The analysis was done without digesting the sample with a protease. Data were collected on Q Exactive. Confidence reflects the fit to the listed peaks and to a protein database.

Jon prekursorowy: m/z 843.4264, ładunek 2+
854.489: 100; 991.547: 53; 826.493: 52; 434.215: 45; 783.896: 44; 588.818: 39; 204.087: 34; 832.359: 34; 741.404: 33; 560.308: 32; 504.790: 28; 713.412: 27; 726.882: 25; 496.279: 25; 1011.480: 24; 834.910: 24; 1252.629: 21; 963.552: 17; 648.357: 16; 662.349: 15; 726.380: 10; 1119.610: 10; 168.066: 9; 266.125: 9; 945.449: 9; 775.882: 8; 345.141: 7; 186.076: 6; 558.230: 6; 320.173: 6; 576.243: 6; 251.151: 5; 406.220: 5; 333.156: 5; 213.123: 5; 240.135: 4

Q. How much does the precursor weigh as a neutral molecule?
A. 1684.838 Da. Working: subtract the proton mass 1.00728 from the m/z, then multiply by 2.

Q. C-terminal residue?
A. Threonine (T).

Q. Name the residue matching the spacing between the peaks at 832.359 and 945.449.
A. It works out to 113.090, which fits leucine or isoleucine (L/I) (residue mass 113.084).

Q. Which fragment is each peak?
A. IH internal (251.151) | HQ internal (266.125) | b_2 (320.173) | QGF internal (333.156) | y_3-H2O (345.141) | a_3 (406.220) | b_3 (434.215) | b_8^2 (496.279) | b_9^2 (560.308) | b_10^2 (588.818) | b_11^2 (662.349) | a_6 (713.412) | b_12^2 (726.380) | b_6 (741.404) | b_13^2 (783.896) | a_7 (826.493) | y_7 (832.359) | prec-NH3^2 (834.910) | b_7 (854.489) | y_8 (945.449) | a_8 (963.552) | b_8 (991.547) | b_9 (1119.610) | y_11 (1252.629)

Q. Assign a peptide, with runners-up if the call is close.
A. RYNPPIIHQGFQDT [0.99]

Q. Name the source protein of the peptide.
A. C-C motif chemokine 6 (Ccl6, P27784, Mus musculus), residues 33 to 46.

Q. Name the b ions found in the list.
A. b2, b3, b6, b7, b8, b9, b10, b11, b12 and b13.